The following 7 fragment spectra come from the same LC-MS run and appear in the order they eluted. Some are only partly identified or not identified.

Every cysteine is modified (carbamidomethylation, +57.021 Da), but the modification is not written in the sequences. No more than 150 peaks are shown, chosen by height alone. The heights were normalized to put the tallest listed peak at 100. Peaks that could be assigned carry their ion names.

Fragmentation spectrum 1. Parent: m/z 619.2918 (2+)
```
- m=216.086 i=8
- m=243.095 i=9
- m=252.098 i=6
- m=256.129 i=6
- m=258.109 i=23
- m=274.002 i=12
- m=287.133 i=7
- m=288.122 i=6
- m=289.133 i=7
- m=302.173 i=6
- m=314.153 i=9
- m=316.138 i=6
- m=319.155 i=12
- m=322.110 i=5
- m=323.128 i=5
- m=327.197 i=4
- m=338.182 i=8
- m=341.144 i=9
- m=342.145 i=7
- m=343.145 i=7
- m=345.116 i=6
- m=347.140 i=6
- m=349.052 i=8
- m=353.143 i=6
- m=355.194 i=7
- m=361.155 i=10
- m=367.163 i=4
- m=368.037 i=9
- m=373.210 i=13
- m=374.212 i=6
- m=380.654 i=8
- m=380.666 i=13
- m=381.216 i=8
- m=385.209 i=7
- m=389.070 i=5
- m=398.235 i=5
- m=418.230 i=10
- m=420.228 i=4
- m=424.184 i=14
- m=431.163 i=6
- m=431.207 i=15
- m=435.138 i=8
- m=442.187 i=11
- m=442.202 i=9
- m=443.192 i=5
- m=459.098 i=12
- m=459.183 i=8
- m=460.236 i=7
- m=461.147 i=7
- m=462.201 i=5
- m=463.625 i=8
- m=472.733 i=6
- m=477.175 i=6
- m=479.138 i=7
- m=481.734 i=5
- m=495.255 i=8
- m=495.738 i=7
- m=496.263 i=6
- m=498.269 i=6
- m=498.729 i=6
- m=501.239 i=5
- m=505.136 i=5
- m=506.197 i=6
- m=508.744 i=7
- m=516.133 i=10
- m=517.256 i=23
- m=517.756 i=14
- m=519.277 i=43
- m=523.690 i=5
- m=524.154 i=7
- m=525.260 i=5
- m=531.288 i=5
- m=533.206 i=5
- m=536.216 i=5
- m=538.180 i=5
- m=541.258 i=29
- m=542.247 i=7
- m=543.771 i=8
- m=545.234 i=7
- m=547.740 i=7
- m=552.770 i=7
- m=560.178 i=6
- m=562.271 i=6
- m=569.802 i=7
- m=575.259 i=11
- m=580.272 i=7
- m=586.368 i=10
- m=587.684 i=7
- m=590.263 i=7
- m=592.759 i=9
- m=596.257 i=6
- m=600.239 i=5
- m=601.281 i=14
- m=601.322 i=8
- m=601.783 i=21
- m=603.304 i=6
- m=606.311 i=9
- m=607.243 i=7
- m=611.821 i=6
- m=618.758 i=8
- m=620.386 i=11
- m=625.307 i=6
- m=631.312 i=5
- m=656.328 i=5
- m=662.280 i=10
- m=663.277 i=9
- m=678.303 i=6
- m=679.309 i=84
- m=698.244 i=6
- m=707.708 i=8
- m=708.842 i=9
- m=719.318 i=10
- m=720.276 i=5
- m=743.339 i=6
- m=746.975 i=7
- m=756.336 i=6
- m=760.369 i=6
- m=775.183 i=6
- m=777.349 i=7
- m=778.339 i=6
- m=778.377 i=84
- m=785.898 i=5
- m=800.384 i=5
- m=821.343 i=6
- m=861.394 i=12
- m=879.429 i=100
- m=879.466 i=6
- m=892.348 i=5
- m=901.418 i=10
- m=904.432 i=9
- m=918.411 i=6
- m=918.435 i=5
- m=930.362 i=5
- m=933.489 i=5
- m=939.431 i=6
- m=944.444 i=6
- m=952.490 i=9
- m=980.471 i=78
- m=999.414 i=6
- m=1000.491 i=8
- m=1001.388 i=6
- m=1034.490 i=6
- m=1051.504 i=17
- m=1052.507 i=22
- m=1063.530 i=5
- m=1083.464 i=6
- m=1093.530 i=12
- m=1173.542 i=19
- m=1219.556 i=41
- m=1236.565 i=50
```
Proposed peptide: not identified
Neutral mass: 1236.569 Da

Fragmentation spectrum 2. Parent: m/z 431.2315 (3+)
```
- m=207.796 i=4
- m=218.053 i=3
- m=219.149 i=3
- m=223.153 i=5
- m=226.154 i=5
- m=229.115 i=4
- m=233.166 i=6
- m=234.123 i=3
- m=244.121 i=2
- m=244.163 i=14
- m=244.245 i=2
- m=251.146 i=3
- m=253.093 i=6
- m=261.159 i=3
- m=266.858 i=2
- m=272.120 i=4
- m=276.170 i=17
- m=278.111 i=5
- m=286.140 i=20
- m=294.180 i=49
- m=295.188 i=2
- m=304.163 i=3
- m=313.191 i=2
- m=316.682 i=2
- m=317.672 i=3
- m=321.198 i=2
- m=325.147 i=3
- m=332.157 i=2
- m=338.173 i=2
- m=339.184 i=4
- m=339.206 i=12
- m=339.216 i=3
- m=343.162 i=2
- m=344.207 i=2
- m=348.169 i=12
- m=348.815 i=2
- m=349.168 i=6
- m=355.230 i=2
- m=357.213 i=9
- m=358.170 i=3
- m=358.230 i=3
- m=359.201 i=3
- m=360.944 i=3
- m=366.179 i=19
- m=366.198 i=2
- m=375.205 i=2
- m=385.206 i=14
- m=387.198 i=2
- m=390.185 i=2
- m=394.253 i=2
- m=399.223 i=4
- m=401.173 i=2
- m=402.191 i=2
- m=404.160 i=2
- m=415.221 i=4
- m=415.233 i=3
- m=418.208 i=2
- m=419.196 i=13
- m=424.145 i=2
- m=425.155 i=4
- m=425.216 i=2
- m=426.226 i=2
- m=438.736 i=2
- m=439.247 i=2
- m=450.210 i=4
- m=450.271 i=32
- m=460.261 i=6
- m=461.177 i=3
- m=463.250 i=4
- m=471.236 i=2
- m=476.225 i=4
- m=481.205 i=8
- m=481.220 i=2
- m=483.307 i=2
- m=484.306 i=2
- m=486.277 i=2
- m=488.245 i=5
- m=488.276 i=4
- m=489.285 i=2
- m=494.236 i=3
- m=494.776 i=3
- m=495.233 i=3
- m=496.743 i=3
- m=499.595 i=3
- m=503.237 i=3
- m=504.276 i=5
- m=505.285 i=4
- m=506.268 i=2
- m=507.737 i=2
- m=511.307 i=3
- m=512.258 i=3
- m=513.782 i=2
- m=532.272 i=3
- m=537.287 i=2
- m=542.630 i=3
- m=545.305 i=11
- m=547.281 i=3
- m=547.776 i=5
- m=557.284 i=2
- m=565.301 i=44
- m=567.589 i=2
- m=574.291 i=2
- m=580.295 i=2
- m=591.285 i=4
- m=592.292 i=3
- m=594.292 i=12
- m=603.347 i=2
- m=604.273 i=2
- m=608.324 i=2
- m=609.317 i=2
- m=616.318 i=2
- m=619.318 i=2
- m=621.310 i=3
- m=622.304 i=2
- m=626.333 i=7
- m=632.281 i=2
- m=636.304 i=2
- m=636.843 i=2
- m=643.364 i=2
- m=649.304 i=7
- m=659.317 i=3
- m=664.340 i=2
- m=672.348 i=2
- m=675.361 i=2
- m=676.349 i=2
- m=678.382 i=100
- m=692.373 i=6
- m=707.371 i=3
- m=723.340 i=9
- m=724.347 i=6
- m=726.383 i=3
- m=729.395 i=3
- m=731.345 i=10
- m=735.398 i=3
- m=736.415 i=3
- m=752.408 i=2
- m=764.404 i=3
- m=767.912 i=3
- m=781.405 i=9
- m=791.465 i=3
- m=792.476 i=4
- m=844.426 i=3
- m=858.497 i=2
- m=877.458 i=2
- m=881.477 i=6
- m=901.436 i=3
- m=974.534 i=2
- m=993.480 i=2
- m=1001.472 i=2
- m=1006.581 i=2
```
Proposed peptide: unknown
Neutral mass: 1290.673 Da

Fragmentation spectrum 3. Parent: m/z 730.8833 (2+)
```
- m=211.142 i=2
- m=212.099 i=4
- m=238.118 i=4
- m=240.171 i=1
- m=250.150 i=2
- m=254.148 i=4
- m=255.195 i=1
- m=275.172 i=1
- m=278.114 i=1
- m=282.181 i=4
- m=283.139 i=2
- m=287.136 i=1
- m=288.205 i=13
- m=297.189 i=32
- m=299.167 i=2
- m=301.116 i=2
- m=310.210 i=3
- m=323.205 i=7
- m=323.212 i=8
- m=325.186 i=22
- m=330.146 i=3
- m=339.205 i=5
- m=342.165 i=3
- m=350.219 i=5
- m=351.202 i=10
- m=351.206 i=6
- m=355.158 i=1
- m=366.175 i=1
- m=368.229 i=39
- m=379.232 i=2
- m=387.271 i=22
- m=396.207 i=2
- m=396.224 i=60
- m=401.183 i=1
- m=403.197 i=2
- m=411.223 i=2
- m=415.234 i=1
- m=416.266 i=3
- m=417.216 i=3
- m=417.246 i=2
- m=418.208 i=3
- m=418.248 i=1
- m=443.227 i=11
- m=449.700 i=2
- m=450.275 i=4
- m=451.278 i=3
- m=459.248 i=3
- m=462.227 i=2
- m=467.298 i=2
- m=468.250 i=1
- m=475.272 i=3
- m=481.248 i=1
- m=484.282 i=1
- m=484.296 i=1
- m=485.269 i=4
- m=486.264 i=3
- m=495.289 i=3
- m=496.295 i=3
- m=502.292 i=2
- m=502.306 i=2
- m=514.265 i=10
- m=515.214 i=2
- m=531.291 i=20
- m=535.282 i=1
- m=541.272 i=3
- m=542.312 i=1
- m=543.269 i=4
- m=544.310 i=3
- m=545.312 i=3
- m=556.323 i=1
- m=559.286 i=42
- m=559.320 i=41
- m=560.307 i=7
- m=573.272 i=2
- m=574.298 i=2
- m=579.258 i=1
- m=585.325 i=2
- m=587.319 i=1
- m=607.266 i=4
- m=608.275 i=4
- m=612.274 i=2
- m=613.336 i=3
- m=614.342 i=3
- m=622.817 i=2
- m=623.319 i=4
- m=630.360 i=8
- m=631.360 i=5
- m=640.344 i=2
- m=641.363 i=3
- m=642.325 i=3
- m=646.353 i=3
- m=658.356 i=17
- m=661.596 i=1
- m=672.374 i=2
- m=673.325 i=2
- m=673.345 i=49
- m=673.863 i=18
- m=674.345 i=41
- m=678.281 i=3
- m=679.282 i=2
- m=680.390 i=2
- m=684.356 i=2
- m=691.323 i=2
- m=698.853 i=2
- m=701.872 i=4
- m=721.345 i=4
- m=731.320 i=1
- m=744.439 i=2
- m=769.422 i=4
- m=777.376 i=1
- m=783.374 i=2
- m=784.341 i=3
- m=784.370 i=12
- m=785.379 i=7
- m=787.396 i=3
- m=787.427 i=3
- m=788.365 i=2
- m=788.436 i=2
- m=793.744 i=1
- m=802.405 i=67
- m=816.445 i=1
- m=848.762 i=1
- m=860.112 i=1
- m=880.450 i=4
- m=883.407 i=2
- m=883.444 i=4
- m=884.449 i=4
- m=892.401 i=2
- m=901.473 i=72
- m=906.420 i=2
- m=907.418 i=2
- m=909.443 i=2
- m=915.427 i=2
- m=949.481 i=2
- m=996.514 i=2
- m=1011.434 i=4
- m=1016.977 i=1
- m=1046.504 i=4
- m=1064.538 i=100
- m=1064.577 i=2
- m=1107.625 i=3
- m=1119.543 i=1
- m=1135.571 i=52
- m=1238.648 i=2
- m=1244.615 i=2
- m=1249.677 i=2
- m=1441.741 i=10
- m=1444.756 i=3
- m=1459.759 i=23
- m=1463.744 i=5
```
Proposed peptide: unidentified
Neutral mass: 1459.752 Da
Several fragments fit a peptide of similar m/z: GGPLAYVQDGDVIR, charge 2, m/z 730.38; its peaks: 288.205 -> y2; 325.186 -> b4; 387.271 -> y3; 396.224 -> b5; 559.286 -> b6; 559.320 -> y5; 658.356 -> b7; 674.345 -> y6; 802.405 -> y7; 901.473 -> y8; 1064.538 -> y9; 1135.571 -> y10

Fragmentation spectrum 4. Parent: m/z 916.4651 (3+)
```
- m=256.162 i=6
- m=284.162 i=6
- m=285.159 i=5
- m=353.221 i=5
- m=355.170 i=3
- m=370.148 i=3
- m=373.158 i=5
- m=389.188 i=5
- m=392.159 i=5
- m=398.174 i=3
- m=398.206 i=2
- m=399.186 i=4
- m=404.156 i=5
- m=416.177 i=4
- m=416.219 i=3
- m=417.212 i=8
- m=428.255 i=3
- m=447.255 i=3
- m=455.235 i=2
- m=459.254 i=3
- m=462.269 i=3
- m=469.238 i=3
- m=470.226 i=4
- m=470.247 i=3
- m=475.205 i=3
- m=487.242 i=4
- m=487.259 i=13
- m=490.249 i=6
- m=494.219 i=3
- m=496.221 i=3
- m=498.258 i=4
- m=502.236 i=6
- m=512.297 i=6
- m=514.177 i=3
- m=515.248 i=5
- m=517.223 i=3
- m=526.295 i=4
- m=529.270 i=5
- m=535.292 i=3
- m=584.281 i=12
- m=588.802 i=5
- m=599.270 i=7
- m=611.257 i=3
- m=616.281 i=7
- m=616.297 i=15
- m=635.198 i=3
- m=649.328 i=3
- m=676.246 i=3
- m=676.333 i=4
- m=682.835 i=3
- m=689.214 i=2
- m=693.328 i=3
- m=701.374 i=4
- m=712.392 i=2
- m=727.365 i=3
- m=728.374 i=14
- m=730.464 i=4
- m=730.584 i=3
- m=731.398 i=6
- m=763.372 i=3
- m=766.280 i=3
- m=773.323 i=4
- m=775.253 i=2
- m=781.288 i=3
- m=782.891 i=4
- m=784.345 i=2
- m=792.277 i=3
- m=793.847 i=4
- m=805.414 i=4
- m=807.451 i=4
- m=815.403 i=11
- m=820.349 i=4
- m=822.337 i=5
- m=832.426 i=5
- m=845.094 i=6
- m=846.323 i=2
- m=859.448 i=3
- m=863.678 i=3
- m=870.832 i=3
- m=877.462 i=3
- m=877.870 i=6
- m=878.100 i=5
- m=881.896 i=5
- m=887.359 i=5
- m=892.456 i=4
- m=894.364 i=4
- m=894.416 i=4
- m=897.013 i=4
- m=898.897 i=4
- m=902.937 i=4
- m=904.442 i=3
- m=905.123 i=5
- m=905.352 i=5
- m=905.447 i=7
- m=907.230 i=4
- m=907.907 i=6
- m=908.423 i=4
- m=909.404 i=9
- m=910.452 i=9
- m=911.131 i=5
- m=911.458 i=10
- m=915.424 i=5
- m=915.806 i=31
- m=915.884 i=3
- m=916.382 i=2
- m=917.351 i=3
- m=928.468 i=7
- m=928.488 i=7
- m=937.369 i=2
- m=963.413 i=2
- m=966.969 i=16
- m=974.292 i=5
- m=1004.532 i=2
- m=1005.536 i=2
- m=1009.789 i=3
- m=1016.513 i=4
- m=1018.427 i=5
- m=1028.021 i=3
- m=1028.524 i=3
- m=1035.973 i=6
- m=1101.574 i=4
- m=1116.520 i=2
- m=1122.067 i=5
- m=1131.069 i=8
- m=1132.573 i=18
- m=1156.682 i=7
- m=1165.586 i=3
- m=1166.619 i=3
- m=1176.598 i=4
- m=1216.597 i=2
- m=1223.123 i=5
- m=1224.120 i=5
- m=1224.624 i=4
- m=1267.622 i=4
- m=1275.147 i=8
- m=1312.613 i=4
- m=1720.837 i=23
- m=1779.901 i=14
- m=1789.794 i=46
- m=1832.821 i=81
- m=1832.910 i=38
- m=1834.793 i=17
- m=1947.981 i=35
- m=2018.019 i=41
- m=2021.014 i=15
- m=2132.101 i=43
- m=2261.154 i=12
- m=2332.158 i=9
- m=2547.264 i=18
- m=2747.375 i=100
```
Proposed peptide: no reliable match
Neutral mass: 2746.373 Da

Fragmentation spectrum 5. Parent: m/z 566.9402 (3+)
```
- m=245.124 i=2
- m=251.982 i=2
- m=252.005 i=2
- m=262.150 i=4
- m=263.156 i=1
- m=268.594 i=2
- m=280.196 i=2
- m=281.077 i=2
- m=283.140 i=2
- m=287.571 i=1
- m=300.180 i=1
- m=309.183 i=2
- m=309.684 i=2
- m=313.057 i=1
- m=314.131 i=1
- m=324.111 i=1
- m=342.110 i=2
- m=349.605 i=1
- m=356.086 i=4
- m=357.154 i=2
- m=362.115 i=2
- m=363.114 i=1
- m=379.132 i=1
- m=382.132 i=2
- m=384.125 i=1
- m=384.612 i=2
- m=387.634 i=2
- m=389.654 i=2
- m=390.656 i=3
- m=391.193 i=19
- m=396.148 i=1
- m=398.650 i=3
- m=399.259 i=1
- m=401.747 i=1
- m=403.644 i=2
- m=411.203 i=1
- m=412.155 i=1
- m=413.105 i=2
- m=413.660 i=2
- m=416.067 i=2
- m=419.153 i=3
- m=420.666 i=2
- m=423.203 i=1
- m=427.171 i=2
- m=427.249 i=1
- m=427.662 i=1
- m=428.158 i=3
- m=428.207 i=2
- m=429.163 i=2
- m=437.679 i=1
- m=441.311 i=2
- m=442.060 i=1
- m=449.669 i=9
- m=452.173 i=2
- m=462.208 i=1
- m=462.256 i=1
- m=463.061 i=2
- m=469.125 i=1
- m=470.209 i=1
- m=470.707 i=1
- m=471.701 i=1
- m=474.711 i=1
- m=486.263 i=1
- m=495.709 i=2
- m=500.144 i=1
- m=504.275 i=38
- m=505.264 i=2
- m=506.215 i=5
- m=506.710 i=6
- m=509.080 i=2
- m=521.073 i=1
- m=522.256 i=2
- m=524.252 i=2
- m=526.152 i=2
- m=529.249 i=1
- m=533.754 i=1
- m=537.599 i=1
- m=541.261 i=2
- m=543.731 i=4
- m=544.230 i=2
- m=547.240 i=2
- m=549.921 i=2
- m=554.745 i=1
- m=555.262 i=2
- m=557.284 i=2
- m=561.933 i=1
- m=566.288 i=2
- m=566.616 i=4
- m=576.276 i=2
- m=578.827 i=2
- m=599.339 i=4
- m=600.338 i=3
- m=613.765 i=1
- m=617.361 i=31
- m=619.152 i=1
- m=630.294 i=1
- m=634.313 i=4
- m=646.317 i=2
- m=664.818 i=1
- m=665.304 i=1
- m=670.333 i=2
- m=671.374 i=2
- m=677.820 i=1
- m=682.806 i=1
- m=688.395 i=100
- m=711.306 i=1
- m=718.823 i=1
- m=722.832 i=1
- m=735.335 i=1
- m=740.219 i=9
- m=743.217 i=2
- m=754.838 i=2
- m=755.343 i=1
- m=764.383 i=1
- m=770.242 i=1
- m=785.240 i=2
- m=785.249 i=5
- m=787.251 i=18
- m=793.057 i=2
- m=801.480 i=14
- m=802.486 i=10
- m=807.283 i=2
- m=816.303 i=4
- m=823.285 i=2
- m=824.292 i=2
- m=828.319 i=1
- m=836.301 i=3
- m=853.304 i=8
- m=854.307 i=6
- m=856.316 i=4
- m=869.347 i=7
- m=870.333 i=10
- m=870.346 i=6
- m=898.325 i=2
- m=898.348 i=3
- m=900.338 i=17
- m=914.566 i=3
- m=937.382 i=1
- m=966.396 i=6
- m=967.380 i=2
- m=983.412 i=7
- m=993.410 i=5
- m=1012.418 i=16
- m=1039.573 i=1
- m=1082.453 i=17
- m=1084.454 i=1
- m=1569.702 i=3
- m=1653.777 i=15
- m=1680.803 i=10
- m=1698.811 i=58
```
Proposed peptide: unassigned
Neutral mass: 1697.799 Da

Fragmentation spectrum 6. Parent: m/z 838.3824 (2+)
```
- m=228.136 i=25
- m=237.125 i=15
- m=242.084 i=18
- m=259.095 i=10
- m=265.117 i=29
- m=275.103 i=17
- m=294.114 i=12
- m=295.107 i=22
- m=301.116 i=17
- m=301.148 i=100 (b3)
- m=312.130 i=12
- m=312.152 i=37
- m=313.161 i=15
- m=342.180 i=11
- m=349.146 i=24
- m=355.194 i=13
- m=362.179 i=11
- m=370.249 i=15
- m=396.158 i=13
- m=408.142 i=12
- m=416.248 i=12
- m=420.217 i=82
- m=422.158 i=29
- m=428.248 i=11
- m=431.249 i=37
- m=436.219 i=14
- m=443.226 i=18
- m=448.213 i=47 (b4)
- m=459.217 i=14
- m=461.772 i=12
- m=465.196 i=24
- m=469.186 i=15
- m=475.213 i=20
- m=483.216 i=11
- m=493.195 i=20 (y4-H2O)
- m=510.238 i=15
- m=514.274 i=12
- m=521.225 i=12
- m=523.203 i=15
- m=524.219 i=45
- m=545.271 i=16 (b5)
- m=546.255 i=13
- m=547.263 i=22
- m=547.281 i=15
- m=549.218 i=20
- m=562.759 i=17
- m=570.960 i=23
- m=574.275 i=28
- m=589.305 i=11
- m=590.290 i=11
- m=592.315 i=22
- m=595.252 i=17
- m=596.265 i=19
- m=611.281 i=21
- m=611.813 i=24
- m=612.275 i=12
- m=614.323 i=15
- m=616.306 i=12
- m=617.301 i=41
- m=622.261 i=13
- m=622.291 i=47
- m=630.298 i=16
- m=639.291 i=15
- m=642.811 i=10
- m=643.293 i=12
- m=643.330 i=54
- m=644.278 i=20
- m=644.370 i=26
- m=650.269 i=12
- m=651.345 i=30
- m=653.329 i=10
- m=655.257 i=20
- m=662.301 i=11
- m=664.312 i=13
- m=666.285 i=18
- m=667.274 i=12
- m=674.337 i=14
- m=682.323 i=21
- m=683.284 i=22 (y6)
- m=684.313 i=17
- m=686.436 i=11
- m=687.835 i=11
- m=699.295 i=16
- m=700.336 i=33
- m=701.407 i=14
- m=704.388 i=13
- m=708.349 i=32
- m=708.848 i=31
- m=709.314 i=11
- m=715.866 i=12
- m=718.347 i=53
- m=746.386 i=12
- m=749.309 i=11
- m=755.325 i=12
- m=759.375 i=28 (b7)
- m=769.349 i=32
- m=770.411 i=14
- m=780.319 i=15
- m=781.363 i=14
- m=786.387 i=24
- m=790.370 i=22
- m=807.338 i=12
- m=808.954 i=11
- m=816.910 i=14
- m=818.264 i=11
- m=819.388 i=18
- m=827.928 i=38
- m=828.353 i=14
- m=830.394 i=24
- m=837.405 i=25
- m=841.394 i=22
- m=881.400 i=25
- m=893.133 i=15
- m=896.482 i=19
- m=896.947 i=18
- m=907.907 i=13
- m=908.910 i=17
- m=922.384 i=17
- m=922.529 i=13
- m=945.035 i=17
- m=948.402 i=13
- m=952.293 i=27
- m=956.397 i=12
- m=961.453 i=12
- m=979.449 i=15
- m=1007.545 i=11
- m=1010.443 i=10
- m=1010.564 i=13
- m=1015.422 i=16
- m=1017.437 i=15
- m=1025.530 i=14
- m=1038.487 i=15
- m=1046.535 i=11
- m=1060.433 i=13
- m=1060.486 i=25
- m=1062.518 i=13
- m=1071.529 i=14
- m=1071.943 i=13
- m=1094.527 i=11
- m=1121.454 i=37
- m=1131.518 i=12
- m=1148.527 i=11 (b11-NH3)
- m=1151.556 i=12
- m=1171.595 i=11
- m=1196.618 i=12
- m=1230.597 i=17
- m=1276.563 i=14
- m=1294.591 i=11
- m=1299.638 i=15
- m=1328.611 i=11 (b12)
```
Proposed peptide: SVNFPVDYAATYEEA
Probability: 40%
Not ruled out: -
Neutral mass: 1674.750 Da

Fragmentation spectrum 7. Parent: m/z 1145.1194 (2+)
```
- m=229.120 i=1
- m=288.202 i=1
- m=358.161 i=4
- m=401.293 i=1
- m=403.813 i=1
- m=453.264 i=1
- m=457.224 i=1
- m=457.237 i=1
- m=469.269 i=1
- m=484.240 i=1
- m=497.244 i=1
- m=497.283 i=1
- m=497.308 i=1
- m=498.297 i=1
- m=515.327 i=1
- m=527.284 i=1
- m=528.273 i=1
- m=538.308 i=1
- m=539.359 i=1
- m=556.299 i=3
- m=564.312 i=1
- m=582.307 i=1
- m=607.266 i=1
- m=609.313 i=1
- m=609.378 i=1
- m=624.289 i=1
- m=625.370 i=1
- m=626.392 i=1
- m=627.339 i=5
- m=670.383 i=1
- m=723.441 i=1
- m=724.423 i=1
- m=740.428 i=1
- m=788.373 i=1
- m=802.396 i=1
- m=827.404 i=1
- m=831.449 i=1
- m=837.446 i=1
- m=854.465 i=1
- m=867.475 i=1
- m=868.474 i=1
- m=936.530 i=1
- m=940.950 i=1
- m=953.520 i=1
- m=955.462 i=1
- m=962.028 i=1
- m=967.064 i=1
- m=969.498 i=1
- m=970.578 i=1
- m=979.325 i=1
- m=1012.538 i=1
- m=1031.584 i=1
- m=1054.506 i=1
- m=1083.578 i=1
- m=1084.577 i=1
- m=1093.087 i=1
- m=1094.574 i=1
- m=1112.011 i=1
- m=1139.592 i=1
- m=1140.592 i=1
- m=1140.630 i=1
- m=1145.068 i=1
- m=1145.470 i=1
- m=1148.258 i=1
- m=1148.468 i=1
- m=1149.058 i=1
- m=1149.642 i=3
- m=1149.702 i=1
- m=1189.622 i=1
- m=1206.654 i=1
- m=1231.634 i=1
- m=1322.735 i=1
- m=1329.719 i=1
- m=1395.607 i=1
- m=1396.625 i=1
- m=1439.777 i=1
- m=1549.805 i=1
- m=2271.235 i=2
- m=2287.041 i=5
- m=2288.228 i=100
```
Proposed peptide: unidentified
Neutral mass: 2288.224 Da
Several fragments fit a peptide of similar m/z: DIEVVAINDLGPVETNAHLLR, charge 2, m/z 1144.62; its peaks: 229.120 -> b2; 288.202 -> y2; 358.161 -> b3; 556.299 -> b5; 627.339 -> b6; 854.465 -> b8; 953.520 -> y8; 1139.592 -> b11; 1149.642 -> y10; 1206.654 -> y11

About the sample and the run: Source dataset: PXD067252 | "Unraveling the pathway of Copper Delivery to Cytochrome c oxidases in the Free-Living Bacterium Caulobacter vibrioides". Source species: Caulobacter vibrioides NA1000. Conditions of this sample: strain: NA1000; material: whole cells. The proteins had been digested by trypsin. Instrument = timsTOF Pro.